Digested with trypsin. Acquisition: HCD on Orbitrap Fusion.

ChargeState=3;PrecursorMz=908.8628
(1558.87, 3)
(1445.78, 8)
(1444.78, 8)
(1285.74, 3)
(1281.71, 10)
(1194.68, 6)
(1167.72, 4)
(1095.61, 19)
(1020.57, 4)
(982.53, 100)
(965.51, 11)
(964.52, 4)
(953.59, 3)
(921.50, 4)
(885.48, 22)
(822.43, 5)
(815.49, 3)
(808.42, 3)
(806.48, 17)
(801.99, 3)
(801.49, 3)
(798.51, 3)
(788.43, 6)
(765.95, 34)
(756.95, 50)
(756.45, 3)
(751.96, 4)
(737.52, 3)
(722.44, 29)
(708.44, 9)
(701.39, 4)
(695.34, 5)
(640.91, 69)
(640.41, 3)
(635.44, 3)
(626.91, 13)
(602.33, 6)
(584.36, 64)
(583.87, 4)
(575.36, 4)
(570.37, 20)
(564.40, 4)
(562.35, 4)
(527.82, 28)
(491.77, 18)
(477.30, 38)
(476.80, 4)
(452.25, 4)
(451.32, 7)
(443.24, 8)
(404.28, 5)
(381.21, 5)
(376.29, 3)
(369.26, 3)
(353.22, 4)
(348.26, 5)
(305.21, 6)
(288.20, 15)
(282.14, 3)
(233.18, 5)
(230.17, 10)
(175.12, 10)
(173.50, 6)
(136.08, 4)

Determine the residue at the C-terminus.
Arginine, symbol R.

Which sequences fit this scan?
(tmtpro)-K(tmtpro)TDTLLYSVLPPSVANELR [0.99]

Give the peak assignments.
982.53 = y9, 640.91 = b6²⁺, 584.36 = b5²⁺, 756.95 = b8-H2O²⁺, 477.30 = b3²⁺, 765.95 = b8²⁺, 722.44 = b7²⁺, 527.82 = b4²⁺, 885.48 = y8, 1095.61 = y10, 491.77 = y9²⁺, 806.48 = b9-H2O²⁺, 288.20 = y2, 965.51 = y9-NH3, 1281.71 = y12, 175.12 = y1, 1445.78 = y13 M+1, 1444.78 = y13, 443.24 = y8²⁺, 788.43 = y7, 305.21 = cleaved tag, 1194.68 = y11, 602.33 = y5, 381.21 = internal PPSV, 575.36 = b5-H2O²⁺, 964.52 = y9-H2O, 136.08 = Y immonium, 452.25 = internal PPSVA, 1167.72 = b5, 701.39 = y6, 953.59 = b3, 815.49 = b9²⁺, 369.26 = b1²⁺, 282.14 = internal PPS, 737.52 = b1